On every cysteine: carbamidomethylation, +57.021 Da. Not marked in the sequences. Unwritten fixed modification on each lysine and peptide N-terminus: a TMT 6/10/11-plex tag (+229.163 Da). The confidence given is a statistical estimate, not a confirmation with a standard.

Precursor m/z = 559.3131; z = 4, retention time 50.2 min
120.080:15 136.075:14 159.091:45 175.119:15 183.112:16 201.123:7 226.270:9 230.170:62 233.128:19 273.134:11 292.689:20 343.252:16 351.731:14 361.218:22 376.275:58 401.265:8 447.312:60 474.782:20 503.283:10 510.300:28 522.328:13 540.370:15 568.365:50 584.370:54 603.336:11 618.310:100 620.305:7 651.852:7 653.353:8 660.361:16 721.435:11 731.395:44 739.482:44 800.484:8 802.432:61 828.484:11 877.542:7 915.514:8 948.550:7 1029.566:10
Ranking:
1. ICDIAINWAGGLHHAK (almost certain)
Modified residues: only the fixed ones
Elemental formula: C95[13C]8H162N26[15N]2O25S
Monoisotopic mass: 2233.2196 Da
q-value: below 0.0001
From protein: Histone deacetylase 3 (HDAC3, O15379)
Organism: Homo sapiens
Neutral mass: 2233.223 Da
Residues whose order the peaks leave open: G10-L12
Matched peaks:
mz,ion
376.275,y1
447.312,y2
584.370,y3
292.689,y3^2
721.435,y4
361.218,y4^2
948.550,y7
474.782,y7^2
510.300,y8^2
603.336,y9^2
660.361,y10^2
343.252,b1
503.283,b2
618.310,b3
731.395,b4
802.432,b5
915.514,b6
1029.566,b7
651.852,y10-17^2
159.091,imm. W
230.170,intact tag

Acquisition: The sample was obtained from Homo sapiens. Sample details: strain: SaOS-2; material: osteosarcoma cells; tmt mix: MST4 overexpression and empty vector control, three replicates each. Protein cleavage by trypsin. The mass spectrometer used was Orbitrap Fusion, with HCD as the fragmentation method.